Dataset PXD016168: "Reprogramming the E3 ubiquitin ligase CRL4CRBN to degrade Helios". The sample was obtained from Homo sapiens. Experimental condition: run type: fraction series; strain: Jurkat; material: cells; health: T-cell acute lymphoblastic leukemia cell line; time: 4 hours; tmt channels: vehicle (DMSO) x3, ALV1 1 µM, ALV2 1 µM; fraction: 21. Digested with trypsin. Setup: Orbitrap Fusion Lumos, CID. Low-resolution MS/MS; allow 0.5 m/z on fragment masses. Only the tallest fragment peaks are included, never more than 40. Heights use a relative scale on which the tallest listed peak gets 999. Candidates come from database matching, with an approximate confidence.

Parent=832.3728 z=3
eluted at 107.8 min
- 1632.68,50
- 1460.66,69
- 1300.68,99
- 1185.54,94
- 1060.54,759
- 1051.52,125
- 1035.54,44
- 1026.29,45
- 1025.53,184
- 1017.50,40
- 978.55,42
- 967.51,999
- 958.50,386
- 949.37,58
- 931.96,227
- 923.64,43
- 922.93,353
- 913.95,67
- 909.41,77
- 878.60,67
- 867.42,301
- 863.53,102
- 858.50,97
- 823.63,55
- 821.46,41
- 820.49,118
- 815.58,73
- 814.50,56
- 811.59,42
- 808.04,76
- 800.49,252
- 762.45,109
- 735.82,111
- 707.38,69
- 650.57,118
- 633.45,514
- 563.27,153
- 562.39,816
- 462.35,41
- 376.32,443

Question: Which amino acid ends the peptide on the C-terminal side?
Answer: That is lysine (K).

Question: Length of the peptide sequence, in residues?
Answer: Residue count: 19.

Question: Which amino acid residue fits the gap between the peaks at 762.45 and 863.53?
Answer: The gap is 101.08, which matches threonine (T), residue mass 101.05.

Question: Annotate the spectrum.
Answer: 376.32 [y1 +K[TMT6plex]], 562.39 [y2 +W], 633.45 [y3 +A], 762.45 [y4 +E], 863.53 [y5 +T], 978.55 [y6 +D], 1035.54 [y7 +G], 735.82 [y10^2 +C[Carbamidomethyl]DC[Carbamidomethyl]], 923.64 [y15^2], 462.35 [b2 +[TMT6plex]-MT], 707.38 [b5 +TSG], 821.46 [b7 +GG], 878.60 [b8 +G], 1025.53 [b9 +F], 1185.54 [b10 +C[Carbamidomethyl]], 1300.68 [b11 +D], 1460.66 [b12 +C[Carbamidomethyl]], 1632.68 [b14 +GD], 867.42 [b15^2 +T], 931.96 [b16^2 +E], 1060.54 [b18^2 +AW], 800.49 [y11-H2O^2], 808.04 [b14-H2O^2], 858.50 [b15-H2O^2], 922.93 [b16-H2O^2], 1051.52 [b18-H2O^2], 650.57 [b11^2 or b4]

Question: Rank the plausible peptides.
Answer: [TMT6plex]-MTTSGGGGFC[Carbamidomethyl]DC[Carbamidomethyl]GDTEAWK[TMT6plex]
Est. probability: 0.99

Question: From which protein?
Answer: E3 ubiquitin-protein ligase UBR2 (UBR2, Q8IWV8), residues 140 to 158.

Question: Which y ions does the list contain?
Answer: y1, y2, y3, y4, y5, y6, y7, y10 and y15.

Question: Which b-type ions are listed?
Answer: b2, b5, b7, b8, b9, b10, b11, b12, b14, b15, b16 and b18.